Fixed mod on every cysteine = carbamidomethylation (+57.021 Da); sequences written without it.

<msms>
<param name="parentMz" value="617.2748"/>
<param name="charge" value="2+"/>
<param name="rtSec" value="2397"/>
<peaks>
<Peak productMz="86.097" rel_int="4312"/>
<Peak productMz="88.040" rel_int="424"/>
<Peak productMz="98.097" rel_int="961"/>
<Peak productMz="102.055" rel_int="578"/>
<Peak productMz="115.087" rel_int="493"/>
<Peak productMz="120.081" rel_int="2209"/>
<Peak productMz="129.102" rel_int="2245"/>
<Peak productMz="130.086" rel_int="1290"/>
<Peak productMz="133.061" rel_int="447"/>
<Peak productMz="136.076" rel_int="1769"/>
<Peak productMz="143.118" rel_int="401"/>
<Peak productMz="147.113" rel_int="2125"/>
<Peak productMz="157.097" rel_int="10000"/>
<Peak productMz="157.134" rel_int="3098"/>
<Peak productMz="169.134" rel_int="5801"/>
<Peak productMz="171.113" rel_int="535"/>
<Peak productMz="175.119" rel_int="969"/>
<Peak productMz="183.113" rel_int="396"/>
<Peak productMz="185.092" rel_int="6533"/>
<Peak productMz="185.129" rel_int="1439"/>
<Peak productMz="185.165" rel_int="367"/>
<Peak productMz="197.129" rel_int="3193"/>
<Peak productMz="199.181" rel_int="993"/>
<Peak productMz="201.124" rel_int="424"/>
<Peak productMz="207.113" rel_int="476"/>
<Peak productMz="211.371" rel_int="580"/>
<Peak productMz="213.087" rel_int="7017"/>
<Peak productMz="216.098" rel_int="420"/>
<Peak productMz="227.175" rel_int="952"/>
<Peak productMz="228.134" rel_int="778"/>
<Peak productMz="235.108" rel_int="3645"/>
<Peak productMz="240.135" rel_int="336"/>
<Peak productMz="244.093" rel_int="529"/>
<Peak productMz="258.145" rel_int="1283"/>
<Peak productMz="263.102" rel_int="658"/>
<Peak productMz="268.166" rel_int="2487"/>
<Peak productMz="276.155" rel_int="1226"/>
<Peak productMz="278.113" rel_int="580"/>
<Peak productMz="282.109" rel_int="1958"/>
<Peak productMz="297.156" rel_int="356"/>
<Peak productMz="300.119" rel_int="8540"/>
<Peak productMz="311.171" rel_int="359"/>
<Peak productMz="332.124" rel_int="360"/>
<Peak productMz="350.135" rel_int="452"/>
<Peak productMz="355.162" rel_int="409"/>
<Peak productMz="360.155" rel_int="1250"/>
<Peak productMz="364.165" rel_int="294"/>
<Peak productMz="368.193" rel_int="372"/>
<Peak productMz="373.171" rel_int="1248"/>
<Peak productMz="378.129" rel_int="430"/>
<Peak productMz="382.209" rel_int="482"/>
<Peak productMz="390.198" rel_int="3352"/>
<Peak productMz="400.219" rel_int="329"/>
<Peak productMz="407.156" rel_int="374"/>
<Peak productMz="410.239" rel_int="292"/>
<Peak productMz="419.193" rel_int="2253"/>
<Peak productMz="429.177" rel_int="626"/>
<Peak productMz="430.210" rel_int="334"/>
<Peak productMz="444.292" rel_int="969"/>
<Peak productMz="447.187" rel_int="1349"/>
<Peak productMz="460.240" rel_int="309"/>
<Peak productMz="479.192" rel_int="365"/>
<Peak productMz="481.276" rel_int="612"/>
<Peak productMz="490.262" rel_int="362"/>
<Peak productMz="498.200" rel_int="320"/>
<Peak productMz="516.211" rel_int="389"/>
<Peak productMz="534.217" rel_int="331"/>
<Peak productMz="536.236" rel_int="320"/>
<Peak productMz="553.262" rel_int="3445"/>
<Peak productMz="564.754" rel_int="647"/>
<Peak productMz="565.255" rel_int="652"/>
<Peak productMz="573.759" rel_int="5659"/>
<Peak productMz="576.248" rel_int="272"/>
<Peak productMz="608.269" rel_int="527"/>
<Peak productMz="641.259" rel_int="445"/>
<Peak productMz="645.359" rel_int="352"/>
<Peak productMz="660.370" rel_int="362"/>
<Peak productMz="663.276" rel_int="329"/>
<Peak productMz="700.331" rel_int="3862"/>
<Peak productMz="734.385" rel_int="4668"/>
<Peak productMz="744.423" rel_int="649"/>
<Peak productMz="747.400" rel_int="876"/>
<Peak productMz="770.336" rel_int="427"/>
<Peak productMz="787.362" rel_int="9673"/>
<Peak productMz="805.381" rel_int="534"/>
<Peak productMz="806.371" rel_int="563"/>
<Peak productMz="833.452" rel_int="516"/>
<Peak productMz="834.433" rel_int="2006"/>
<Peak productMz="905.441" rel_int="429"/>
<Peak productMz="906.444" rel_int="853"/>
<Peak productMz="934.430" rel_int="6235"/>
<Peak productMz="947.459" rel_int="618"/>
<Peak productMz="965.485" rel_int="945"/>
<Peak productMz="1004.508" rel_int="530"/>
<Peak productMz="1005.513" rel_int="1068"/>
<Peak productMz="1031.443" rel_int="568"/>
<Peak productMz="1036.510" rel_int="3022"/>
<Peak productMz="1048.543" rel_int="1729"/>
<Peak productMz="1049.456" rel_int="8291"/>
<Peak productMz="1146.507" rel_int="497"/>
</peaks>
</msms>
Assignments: 147.113 [y1], 276.155 [y2], 390.198 [y3], 553.262 [y4], 700.331 [y5], 787.362 [y6], 934.430 [y7], 1049.456 [y8], 1146.507 [y9], 573.759 [y9^2], 185.092 [b2], 300.119 [b3], 447.187 [b4], 534.217 [b5], 129.102 [y1-H2O], 130.086 [y1-NH3], 258.145 [y2-H2O], 373.171 [y3-NH3], 536.236 [y4-NH3], 770.336 [y6-NH3], 1031.443 [y8-H2O], 564.754 [y9-H2O^2], 282.109 [b3-H2O], 429.177 [b4-H2O], 516.211 [b5-H2O], 663.276 [b6-H2O], 157.097 [a2], 419.193 [a4], 608.269 [p-H2O^2], 207.113 [internal FS-CO], 213.087 [internal PD], 216.098 [internal NE-CO], 235.108 [internal FS], 244.093 [internal NE], 263.102 [internal DF], 278.113 [internal YN], 332.124 [internal DFS-H2O], 350.135 [internal DFS], 360.155 [internal PDF], 407.156 [internal YNE], 88.040 [imm. D], 102.055 [imm. E], 120.081 [imm. F], 136.076 [imm. Y], 565.255 [y9-H2O^2 M+1]
Leading candidate: SPDFSFYNEK
Reliability: 0.99
Modifications: none
Monoisotopic mass: 1232.5350 Da
Cleavages seen: 9 of 9
Protein's organism: Synechocystis sp.
Measured neutral mass: 1232.535 Da
Residues whose order the peaks leave open: none

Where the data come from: The sample comes from Synechocystis sp. PCC 6803 substr. GT-I. Protein digestion was performed with trypsin. Acquisition details: instrument Q Exactive HF, fragmentation HCD.